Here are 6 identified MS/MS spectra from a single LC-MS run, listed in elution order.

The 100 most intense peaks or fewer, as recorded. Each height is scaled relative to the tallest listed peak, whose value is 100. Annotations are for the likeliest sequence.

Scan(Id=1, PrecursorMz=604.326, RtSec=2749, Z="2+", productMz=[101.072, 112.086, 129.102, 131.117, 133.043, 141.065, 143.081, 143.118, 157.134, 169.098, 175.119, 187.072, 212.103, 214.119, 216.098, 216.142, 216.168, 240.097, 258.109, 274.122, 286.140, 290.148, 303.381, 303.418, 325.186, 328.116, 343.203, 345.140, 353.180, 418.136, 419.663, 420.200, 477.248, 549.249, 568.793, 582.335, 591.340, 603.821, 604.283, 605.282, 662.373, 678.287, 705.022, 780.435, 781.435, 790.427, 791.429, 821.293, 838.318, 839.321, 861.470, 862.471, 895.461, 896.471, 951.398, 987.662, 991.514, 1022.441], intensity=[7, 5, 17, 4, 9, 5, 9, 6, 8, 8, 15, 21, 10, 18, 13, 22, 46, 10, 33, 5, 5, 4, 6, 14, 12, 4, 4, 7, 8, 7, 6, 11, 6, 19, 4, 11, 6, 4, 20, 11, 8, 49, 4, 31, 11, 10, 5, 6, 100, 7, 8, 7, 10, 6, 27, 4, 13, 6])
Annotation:
175.119: y1
343.203: y3
582.335: y6
780.435: y8
895.461: y9
143.081: b2
214.119: b3
112.086: imm. R-NH3
781.435: y8 M+1
896.471: y9 M+1
Candidate peptides: {"AAAVDPTPAAPAR": "strong, 90%"}
Chemical formula: C52H86N16O17
Probable second peptide in the scan: EGALC[Carbamidomethyl]EENMR/2 at m/z 604.76, with b2 187.072, b3 258.109, y3 420.200, y5 678.287, y6 838.318, y7 951.398, y8 1022.441

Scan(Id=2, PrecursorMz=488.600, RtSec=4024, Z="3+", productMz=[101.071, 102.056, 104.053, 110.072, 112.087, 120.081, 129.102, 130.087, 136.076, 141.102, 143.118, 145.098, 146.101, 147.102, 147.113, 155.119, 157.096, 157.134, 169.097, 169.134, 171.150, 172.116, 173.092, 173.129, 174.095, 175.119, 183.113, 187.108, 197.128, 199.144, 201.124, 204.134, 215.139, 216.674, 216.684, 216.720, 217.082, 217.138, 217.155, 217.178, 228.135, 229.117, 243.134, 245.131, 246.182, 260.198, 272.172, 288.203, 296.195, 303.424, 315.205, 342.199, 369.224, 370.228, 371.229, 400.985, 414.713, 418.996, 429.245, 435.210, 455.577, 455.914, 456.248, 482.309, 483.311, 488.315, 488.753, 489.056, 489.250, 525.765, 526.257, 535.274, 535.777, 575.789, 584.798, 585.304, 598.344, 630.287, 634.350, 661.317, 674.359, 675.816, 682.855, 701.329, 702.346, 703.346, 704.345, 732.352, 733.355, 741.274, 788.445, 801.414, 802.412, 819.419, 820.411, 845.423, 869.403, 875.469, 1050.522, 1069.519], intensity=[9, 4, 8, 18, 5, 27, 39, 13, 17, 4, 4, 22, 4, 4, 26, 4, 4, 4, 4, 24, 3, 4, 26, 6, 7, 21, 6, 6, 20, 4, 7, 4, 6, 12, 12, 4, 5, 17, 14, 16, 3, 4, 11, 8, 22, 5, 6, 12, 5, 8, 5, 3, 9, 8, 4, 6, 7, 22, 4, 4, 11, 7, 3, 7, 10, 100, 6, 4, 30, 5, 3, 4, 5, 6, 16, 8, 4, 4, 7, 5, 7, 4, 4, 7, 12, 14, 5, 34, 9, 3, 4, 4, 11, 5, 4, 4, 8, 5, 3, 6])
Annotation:
147.113: y1
315.205: y3
429.245: y4
732.352: y7
869.403: y8
435.210: y8++
1069.519: y10
535.274: y10++
584.798: y11++
682.855: y13++
455.577: y13+++
197.128: b2
296.195: b3
129.102: y1-H2O
130.087: y1-NH3
201.124: y2-NH3
526.257: y5-H2O
575.789: y11-H2O++
674.359: y13-NH3++
169.134: a2
110.072: imm. H
455.914: y13+++ M+1
456.248: y13+++ M+2
535.777: y10++ M+1
585.304: y11++ M+1
733.355: y7 M+1
Candidate peptides: {"VPVVSLHSTDNPAK": "very strong, 99%"}
Chemical formula: C64H106N18O21

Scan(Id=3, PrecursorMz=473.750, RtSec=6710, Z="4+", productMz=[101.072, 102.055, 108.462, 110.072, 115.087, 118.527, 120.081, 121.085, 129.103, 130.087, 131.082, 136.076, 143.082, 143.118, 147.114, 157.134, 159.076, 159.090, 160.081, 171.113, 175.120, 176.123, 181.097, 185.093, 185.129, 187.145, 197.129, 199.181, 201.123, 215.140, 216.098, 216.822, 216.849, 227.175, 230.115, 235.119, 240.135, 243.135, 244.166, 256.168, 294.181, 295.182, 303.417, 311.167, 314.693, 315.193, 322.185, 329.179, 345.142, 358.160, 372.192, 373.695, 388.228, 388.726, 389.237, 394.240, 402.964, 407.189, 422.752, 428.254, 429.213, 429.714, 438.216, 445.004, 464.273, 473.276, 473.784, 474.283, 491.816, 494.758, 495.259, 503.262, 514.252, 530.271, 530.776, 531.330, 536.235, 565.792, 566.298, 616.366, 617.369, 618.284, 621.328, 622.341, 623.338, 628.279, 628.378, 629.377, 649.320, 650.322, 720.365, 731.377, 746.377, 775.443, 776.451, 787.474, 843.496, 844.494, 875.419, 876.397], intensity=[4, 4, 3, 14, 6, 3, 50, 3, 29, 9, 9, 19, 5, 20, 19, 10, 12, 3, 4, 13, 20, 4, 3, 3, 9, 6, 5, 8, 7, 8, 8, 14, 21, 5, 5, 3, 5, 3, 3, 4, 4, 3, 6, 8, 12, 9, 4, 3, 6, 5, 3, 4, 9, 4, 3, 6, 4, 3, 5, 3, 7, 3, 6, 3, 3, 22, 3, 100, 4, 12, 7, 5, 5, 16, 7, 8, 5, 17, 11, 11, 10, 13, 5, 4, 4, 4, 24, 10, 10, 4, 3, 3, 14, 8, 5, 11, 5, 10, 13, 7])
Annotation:
175.120: y1
503.262: y4
618.284: y5
746.377: y6
373.695: y6++
875.419: y7
438.216: y7++
494.758: y8++
530.271: y9++
565.792: y10++
622.341: y11++
407.189: b3
536.235: b4
649.320: b5
429.213: y7-H2O++
621.328: a5
256.168: LAA internal
358.160: DEI internal
101.072: imm. Q
102.055: imm. E
136.076: imm. Y
176.123: y1 M+1
429.714: y7-H2O++ M+1
495.259: y8++ M+1
530.776: y9++ M+1
566.298: y10++ M+1
650.322: b5 M+1
Candidate peptides: {"YKDEILAALEKDEQAR": "very strong, 99%"}
Chemical formula: C82H134N22O29

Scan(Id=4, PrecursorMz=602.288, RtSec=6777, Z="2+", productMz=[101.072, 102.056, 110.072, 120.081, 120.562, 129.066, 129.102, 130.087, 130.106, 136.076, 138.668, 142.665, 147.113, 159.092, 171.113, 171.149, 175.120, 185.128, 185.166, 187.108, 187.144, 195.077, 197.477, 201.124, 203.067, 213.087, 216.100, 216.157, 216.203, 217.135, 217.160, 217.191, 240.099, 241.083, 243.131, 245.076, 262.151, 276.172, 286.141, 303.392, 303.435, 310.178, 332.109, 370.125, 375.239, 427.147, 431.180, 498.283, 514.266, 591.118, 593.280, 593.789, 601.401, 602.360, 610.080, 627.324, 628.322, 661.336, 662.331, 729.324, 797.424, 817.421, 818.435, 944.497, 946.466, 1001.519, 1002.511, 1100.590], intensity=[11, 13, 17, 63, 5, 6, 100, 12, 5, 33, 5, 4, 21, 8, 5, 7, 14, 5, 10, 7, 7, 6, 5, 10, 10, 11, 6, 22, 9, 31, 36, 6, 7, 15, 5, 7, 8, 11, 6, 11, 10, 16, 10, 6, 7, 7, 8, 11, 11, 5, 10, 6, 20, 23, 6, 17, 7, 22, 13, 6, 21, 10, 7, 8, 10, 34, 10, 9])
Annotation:
147.113: y1
310.178: y2
514.266: y4
661.336: y5
817.421: y7
946.466: y8
129.102: y1-H2O
130.087: y1-NH3
240.099: b2-H2O
241.083: b2-NH3
370.125: b3-NH3
427.147: b4-NH3
729.324: b7-H2O
101.072: a1
593.280: prec-H2O++
286.141: EGV internal
102.056: imm. E
120.081: imm. F
136.076: imm. Y
130.106: y1-H2O M+1
Candidate peptides: {"QEEGVFGFYK": "very strong, 99%"}
Chemical formula: C57H78N12O17
Probable second peptide in the scan: FKVSDEVGFGLEHVSR/3 at m/z 602.65, with y1 175.120, y2 262.151, b2 276.172, b3 375.239, y5 627.324, y7 797.424, y8 944.497, y9 1001.519, y10 1100.590

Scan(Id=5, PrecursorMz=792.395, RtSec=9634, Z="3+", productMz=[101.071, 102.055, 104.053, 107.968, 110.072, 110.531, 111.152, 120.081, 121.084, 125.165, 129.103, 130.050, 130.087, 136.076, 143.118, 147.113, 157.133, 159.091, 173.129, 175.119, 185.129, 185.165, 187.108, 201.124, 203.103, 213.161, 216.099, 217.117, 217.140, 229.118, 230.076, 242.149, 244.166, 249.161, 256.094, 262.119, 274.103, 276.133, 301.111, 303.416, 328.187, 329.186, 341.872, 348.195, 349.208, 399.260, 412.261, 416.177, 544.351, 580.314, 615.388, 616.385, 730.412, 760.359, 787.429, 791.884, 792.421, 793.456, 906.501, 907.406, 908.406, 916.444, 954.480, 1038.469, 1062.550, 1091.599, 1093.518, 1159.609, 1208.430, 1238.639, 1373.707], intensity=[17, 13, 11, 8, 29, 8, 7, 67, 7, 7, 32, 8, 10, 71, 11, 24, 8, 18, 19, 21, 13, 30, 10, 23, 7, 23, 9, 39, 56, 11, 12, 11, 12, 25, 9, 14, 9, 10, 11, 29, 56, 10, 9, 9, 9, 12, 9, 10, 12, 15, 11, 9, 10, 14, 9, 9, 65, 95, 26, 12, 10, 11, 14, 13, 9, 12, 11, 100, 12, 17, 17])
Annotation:
147.113: y1
244.166: y5++
544.351: y6
615.388: y7
906.501: y9
1091.599: y11
1238.639: y12
348.195: b3
907.406: b8
1038.469: b9
129.103: y1-H2O
130.087: y1-NH3
249.161: a2
101.071: imm. Q
104.053: imm. M
120.081: imm. F
136.076: imm. Y
121.084: imm. F M+1
908.406: b8 M+1
Candidate peptides: {"IYASQTDQMVFNAYQAGVGALK": "strong, 90%"}
Chemical formula: C106H163N27O33S

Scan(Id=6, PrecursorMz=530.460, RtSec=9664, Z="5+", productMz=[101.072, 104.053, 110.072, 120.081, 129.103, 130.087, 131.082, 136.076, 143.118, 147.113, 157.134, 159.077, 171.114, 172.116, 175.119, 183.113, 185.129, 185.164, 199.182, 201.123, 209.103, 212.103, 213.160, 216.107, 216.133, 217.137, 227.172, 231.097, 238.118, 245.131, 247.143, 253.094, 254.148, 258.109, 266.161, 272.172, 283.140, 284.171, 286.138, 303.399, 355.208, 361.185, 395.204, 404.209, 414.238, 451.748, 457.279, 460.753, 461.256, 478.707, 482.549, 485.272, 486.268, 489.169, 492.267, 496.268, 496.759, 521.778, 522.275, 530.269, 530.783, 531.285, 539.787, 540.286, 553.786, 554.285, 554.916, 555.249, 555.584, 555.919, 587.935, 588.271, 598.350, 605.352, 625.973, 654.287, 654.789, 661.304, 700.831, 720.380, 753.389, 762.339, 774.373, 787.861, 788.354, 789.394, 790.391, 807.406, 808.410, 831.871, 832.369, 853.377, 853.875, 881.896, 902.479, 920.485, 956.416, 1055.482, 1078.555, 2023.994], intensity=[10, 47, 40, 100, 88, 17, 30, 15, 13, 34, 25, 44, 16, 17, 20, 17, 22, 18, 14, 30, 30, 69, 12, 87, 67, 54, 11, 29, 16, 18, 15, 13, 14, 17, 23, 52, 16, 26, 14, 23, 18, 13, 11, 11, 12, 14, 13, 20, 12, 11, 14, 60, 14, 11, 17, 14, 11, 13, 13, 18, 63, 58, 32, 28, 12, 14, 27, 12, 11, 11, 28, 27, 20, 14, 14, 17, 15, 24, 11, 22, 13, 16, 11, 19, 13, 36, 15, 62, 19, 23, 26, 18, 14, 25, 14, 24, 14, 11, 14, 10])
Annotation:
175.119: y1
361.185: y3
762.339: y7
956.416: y9
478.707: y9++
1055.482: y10
654.287: y12++
831.871: y15++
554.916: y15+++
587.935: y16+++
245.131: b2
661.304: b6
774.373: b7
286.138: GLD internal
101.072: imm. Q
104.053: imm. M
110.072: imm. H
120.081: imm. F
555.249: y15+++ M+1
555.584: y15+++ M+2
555.919: y15+++ M+3
588.271: y16+++ M+1
654.789: y12++ M+1
832.369: y15++ M+1
Candidate peptides: {"MLMGLDLLVFAHDHVGHGQSEGER": "very strong, 99%"}
Chemical formula: C114H178N34O35S2

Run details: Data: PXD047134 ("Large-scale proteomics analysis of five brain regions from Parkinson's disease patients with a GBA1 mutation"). The sample material stems from Homo sapiens. Sample details: material: brain tissue; clinical group: idiopathic Parkinson's disease. For digestion, trypsin was used. Which instrument and fragmentation? Q Exactive HF and HCD.